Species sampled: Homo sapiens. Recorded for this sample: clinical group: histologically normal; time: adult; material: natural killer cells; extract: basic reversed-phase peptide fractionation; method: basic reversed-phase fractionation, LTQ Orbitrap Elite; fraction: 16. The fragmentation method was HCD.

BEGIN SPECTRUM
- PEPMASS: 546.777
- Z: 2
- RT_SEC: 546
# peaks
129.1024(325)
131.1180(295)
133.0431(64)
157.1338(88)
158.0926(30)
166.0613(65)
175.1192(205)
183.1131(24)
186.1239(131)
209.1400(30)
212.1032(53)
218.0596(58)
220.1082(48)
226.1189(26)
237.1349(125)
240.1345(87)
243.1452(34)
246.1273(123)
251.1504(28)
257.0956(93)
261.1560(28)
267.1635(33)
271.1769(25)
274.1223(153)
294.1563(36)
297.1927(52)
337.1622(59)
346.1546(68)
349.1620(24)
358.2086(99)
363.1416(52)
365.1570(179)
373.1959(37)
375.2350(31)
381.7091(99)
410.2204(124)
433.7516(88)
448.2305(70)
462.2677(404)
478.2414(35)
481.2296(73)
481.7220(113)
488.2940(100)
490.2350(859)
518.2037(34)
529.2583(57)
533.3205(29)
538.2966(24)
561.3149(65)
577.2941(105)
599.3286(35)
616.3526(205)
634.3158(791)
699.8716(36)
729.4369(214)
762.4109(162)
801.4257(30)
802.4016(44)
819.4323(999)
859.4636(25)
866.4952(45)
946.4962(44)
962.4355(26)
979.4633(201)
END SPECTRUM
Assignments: 175.12 is y1 +R, 375.24 is y3 +SI, 462.27 is y4 +S, 577.29 is y5 +D, 634.32 is y6 +G, 762.41 is y7 +K, 381.71 is y7^2+, 819.43 is y8 +G, 410.22 is y8^2+, 979.46 is y9 +C[+57.0215], 490.24 is y9^2+, 274.12 is b2 +LC[+57.0215], 158.09 is y1-NH3, 271.18 is y2-NH3, 358.21 is y3-NH3, 373.20 is y7-NH3^2+, 801.43 is y8-H2O, 802.40 is y8-NH3, 962.44 is y9-NH3, 481.23 is y9-H2O^2+, 481.72 is y9-NH3^2+, 246.13 is a2, 186.12 is internal GK, 218.06 is internal C[+57.0215]G, 243.15 is internal GKG, 346.15 is internal C[+57.0215]GK, 133.04 is imm. C(cam)
Proposed peptide: LC[+57.0215]GKGDSSIR (secure)
PTMs: carbamidomethylation on C2
Formula: C43H77N15O16S
Matched intensity: 64%
Bonds covered: 8 of 9
Neutral mass: 1091.539 Da
Stretches of unproven order: S8-I9